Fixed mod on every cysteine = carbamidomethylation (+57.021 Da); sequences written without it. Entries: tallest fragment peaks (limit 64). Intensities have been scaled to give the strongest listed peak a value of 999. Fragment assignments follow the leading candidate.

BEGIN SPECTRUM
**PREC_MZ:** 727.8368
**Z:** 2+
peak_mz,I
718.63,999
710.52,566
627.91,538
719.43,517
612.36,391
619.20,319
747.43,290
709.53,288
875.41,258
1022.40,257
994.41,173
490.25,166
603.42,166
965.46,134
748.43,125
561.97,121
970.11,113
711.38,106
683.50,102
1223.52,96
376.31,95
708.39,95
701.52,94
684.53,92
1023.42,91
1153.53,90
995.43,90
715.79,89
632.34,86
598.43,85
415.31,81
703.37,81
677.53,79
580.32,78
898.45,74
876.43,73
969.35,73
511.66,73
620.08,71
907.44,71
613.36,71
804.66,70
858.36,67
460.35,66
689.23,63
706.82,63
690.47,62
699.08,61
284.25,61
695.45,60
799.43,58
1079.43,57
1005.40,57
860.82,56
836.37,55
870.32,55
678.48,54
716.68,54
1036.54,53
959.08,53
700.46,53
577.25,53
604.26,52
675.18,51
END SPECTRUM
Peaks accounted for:
376.31,y(3) +SNR
490.25,y(4) +N
619.20,y(5) +E
747.43,y(6) +Q
875.41,y(7) +Q
1022.40,y(8) +F
1153.53,y(9) +M
577.25,y(9)++
627.91,y(10)++ +T
580.32,b(5)
708.39,b(6) +Q
836.37,b(7) +Q
965.46,b(8) +E
1079.43,b(9) +N
858.36,y(7)-NH3
1005.40,y(8)-NH3
284.25,b(3)-H2O
415.31,b(4)-H2O
718.63,parent-H2O++
620.08,y(5) isotope
748.43,y(6) isotope
876.43,y(7) isotope
1023.42,y(8) isotope
Peptide call: SITMFQQENSNR
Chance of being right: 99%
Lower-ranked matches: none in contention
PTMs: none
Precursor neutral mass: 1453.659 Da

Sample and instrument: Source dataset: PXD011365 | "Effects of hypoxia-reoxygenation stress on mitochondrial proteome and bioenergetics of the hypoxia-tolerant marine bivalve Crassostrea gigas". Taxonomy: Magallana gigas. The protease used was trypsin. MS2 resolution: low (0.5 m/z tolerance).